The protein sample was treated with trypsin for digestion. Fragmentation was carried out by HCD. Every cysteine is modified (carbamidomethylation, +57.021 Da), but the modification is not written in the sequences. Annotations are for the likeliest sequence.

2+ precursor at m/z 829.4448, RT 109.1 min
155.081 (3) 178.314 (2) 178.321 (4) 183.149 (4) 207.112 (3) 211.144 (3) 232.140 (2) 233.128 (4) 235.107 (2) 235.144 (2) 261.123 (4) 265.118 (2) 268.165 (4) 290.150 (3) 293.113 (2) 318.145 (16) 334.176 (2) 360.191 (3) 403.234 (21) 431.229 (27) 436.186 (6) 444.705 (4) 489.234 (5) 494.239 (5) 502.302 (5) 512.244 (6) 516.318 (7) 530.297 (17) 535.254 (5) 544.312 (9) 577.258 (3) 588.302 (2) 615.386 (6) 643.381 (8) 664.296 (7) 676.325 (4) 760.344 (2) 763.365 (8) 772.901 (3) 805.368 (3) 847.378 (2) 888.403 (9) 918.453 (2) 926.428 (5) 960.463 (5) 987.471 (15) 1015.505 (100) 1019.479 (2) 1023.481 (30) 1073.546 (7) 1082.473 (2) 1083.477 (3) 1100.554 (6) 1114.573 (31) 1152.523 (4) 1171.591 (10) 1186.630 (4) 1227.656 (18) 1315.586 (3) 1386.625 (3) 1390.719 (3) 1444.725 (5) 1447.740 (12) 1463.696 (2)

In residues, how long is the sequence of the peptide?
15 residues in total.

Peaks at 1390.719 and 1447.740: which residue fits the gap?
The difference is 57.021, which corresponds to glycine (G), residue mass 57.021.

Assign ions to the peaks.
155.081 int PG, 183.149 a2, 211.144 b2, 232.140 y2, 268.165 b3, 318.145 int PGY, 334.176 int GYI, 403.234 a4, 431.229 b4, 516.318 a5, 530.297 int PGYIV, 544.312 b5, 577.258 y5, 615.386 a6, 643.381 b6, 676.325 y6, 772.901 y14++, 805.368 y7, 918.453 y8, 1015.505 y9, 1114.573 y10, 1227.656 y11, 1390.719 y12, 1447.740 y13

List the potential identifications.
- LPGYIVPLEVSEEGR: 99%
Likely co-fragmented peptide: LTHTCFQVLAYEPYVEVCEK (3+, m/z 829.40): 436.186 y3, 535.254 y4, 664.296 y5, 760.344 b6, 763.365 y6, 888.403 b7, 926.428 y7, 987.471 b8, 1023.481 y8, 1100.554 b9, 1152.523 y9, 1171.591 b10, 1315.586 y10, 1386.625 y11, 1463.696 b12